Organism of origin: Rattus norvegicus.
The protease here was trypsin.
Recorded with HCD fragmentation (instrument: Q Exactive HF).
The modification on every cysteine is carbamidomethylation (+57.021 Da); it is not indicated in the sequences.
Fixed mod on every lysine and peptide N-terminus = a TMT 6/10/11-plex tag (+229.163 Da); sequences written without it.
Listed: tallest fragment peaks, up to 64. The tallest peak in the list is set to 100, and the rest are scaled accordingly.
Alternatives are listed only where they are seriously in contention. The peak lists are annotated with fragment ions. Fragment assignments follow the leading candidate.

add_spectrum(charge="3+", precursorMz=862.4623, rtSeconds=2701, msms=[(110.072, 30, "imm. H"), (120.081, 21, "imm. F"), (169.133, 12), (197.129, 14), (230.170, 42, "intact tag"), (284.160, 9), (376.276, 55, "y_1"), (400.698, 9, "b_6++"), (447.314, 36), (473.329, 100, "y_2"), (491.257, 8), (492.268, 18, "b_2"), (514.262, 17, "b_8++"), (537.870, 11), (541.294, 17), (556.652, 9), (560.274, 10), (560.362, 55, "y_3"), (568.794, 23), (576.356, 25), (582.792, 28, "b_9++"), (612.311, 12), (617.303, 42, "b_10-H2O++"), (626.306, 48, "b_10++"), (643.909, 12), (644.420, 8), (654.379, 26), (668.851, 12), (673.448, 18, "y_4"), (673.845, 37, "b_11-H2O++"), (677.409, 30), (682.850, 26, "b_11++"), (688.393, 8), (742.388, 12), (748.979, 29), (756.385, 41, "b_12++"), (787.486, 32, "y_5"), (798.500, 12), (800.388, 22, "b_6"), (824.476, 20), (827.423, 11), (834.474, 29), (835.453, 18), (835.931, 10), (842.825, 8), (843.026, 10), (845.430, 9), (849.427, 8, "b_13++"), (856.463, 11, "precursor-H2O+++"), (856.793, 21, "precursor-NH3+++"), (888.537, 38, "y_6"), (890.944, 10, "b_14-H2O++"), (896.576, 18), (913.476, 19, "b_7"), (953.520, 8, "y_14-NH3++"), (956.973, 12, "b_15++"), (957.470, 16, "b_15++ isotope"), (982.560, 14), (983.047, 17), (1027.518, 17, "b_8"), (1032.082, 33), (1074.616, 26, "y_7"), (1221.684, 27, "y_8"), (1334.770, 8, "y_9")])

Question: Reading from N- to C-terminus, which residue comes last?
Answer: K, lysine.

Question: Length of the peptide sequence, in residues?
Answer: 19 amino acid residues.

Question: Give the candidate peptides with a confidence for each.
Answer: FN(+0.98)GGGHINHSIFWTNLSPK
Assignment confidence: 98%

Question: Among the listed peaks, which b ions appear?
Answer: b2, b6, b7, b8, b9, b10, b11, b12, b13 and b15.

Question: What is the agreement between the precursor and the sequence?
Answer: Calculated m/z: 862.4604; error: +2.3 ppm.

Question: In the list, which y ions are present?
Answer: y1, y2, y3, y4, y5, y6, y7, y8 and y9.

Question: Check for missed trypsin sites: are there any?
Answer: It has none.